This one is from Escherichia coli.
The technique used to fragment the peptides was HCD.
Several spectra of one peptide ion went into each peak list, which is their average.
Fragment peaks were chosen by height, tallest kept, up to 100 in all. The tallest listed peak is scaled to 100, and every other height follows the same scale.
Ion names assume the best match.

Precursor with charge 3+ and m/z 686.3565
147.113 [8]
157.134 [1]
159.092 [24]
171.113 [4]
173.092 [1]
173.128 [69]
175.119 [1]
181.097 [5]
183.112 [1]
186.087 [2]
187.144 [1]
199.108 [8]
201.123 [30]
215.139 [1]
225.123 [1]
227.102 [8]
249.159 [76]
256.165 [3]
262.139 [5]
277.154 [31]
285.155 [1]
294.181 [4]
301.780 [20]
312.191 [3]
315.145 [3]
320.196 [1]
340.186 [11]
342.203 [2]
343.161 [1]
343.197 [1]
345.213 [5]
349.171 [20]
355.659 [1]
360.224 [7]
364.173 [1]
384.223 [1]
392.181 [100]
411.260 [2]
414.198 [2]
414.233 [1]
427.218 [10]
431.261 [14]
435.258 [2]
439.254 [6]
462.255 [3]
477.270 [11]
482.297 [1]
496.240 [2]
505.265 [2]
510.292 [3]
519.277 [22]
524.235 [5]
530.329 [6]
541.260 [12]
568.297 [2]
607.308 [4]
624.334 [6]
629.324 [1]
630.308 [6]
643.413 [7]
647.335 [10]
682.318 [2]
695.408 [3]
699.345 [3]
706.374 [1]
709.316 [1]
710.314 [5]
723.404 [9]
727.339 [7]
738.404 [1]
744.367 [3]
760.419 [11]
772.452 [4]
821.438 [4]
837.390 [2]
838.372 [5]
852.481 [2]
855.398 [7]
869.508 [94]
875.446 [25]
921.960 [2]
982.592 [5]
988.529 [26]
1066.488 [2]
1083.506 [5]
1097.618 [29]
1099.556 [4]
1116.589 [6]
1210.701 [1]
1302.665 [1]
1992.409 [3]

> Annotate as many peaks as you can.
147.113 y1; 159.092 imm(W); 173.128 a2; 183.112 b2-H2O; 201.123 b2; 262.139 y2; 294.181 int. PTL-H2O; 312.191 int. PTL; 342.203 int. LDL; 349.171 y3; 411.260 int. VPTL; 414.198 int. DLQG; 462.255 y4; 519.277 y5; 629.324 y6-H2O; 630.308 y6-NH3; 647.335 y6; 760.419 y7; 875.446 y8; 988.529 y9; 1099.556 y10-NH3; 1116.589 y10; 1302.665 y11

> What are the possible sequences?
1) TVPTLENWQLDLQGISDK (confidence 99%)

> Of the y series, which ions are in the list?
y1, y2, y3, y4, y5, y6, y7, y8, y9, y10 and y11.

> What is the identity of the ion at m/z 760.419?
mz=760.419; ion=y7; description=the last 7 residues (LQGISDK), charge 1+

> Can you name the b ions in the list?
b2.